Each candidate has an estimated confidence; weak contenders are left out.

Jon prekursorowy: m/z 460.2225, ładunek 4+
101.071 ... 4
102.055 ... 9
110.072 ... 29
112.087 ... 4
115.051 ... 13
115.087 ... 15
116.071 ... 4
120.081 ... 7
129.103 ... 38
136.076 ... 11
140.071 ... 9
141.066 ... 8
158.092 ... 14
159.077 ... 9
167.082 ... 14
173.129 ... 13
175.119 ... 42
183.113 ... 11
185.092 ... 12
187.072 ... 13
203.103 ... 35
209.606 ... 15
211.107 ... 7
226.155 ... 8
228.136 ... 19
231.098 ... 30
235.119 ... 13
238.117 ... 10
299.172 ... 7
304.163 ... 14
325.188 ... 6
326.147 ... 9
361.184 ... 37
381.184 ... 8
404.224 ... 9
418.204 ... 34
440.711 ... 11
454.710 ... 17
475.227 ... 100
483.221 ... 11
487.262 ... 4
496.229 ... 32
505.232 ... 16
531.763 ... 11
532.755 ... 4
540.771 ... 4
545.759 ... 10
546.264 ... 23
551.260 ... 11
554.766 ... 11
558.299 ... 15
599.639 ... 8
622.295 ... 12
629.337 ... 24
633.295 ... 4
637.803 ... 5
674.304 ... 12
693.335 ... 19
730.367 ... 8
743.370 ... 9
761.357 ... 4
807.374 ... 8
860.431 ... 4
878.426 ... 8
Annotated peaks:
ion	m/z
E immonium	102.055
H immonium	110.072
R-NH3 immonium	112.087
GG internal	115.051
SA-H2O internal	141.066
y1-NH3	158.092
SA internal	159.077
PS-H2O internal	167.082
y1	175.119
PS internal	185.092
EG internal	187.072
a2	203.103
y4++	209.606
b2	231.098
PH internal	235.119
y5++	238.117
y2	304.163
y3	361.184
y4	418.204
b8++	454.710
y5	475.227
b9-H2O++	496.229
b9++	505.232
b10-H2O++	545.759
y6	546.264
b10++	554.766
y7	633.295
b12-H2O++	637.803
b6	674.304
Best candidate: TEGEKEPHTVPSAGGGER (high)
Elemental formula: C75H120N24O30
Monoisotopic mass: 1836.8602 Da
Mass error: +0.4 ppm
Intensity explained: 62%
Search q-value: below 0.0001
Protein: Aminotransferase (NCU03500, F5HES1)
Residues: 491-508
Residues whose order the peaks leave open: T1-E2, G3-E6, P7-H8

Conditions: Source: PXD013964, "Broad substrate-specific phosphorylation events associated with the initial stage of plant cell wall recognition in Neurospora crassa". Species: Neurospora crassa. Mycelia lysed, reduced, alkylated, trypsin digested, C18 desalted; 200 µg peptides enriched for phosphopeptides by Fe3+-NTA IMAC; label-free LC-MS/MS on Q Exactive (HF) for global and phospho-proteome. Sample details: strain: FGSC 2489; genotype: wild type; medium: Vogel's salts, pre-grown on 2% sucrose; treatment: D-galacturonic acid + L-rhamnose; dose: 1 mM each; time: 2 minute. Digestion: trypsin.